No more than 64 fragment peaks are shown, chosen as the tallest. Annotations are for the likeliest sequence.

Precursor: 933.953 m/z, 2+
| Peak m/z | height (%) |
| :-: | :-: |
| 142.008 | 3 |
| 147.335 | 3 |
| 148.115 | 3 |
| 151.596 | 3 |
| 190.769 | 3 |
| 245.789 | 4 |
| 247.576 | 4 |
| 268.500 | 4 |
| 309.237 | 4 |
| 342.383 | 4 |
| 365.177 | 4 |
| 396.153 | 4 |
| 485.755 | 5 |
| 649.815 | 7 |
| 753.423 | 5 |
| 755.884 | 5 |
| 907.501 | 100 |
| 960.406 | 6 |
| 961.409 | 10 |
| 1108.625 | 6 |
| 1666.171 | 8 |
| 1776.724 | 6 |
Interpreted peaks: y7 = 753.423 | y9 +PG = 907.501 | b9 = 960.406
Possible sequences: {"IEDSSGFSHPGPPPLSSR": "60%"}
Precursor neutral mass: 1865.891 Da

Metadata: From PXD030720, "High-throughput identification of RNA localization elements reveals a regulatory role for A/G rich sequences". Sample species: Mus musculus. Recorded for this sample: material: RNA pull-down eluate from differentiated neuronal cell lysate; extract: desthiobiotinylated RNA affinity purification. The proteins underwent trypsin digestion. The instrument was Q Exactive HF. Where isotope peaks gave a fragment's charge, it was converted to its singly charged m/z.